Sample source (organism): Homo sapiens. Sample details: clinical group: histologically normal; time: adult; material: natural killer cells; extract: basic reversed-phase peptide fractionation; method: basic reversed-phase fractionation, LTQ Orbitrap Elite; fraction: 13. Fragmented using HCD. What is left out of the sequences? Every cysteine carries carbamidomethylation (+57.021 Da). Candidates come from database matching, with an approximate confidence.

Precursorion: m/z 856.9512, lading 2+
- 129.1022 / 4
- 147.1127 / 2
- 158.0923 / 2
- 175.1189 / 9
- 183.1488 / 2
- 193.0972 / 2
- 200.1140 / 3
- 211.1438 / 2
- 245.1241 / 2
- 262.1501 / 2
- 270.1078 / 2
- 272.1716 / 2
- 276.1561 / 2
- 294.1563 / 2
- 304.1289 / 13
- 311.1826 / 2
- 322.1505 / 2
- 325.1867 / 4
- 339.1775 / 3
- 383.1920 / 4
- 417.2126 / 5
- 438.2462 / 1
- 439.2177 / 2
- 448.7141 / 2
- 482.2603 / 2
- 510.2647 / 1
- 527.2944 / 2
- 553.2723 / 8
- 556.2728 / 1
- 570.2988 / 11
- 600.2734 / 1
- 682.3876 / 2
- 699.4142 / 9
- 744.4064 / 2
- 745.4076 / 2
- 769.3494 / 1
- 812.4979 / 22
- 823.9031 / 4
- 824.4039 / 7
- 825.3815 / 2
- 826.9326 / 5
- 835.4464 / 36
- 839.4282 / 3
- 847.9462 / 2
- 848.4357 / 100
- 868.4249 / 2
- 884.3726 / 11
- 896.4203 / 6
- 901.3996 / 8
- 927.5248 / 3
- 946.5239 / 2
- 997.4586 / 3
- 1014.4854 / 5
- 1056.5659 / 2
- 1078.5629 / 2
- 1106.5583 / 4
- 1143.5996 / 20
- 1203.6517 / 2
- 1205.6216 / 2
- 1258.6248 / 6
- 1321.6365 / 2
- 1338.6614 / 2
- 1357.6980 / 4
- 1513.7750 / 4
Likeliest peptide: (+43.01)-RGVVDSEDLPLNISR [tentative, 50%] or (+43.01)-RGVVDSEDIPLNLSR [tentative, 50%]
Neutral mass: 1711.888 Da
Peak annotations (first sequence):
- 129.1022 / 4 (?)
- 147.1127 / 2 (?)
- 158.0923 / 2 (y1-NH3)
- 175.1189 / 9 (y1)
- 183.1488 / 2 (internal-LP-CO)
- 193.0972 / 2 (?)
- 200.1140 / 3 (b1)
- 211.1438 / 2 (internal-LP)
- 245.1241 / 2 (y2-NH3)
- 262.1501 / 2 (y2)
- 270.1078 / 2 (?)
- 272.1716 / 2 (?)
- 276.1561 / 2 (?)
- 294.1563 / 2 (?)
- 304.1289 / 13 (?)
- 311.1826 / 2 (?)
- 322.1505 / 2 (?)
- 325.1867 / 4 (internal-PLN)
- 339.1775 / 3 (b3-NH3)
- 383.1920 / 4 (?)
- 417.2126 / 5 (?)
- 438.2462 / 1 (b4-NH3)
- 439.2177 / 2 (?)
- 448.7141 / 2 (?)
- 482.2603 / 2 (?)
- 510.2647 / 1 (?)
- 527.2944 / 2 (?)
- 553.2723 / 8 (b5-NH3)
- 556.2728 / 1 (b10²⁺)
- 570.2988 / 11 (b5)
- 600.2734 / 1 (?)
- 682.3876 / 2 (y6-NH3)
- 699.4142 / 9 (y6)
- 744.4064 / 2 (?)
- 745.4076 / 2 (?)
- 769.3494 / 1 (b7-NH3)
- 812.4979 / 22 (y7)
- 823.9031 / 4 (?)
- 824.4039 / 7 (?)
- 825.3815 / 2 (?)
- 826.9326 / 5 (?)
- 835.4464 / 36 (?)
- 839.4282 / 3 (?)
- 847.9462 / 2 (prec-H2O²⁺)
- 848.4357 / 100 (prec-NH3²⁺)
- 868.4249 / 2 (?)
- 884.3726 / 11 (b8-NH3)
- 896.4203 / 6 (?)
- 901.3996 / 8 (b8)
- 927.5248 / 3 (y8)
- 946.5239 / 2 (?)
- 997.4586 / 3 (b9-NH3)
- 1014.4854 / 5 (b9)
- 1056.5659 / 2 (y9)
- 1078.5629 / 2 (?)
- 1106.5583 / 4 (?)
- 1143.5996 / 20 (y10)
- 1203.6517 / 2 (?)
- 1205.6216 / 2 (?)
- 1258.6248 / 6 (y11)
- 1321.6365 / 2 (b12-NH3)
- 1338.6614 / 2 (b12)
- 1357.6980 / 4 (y12)
- 1513.7750 / 4 (y14)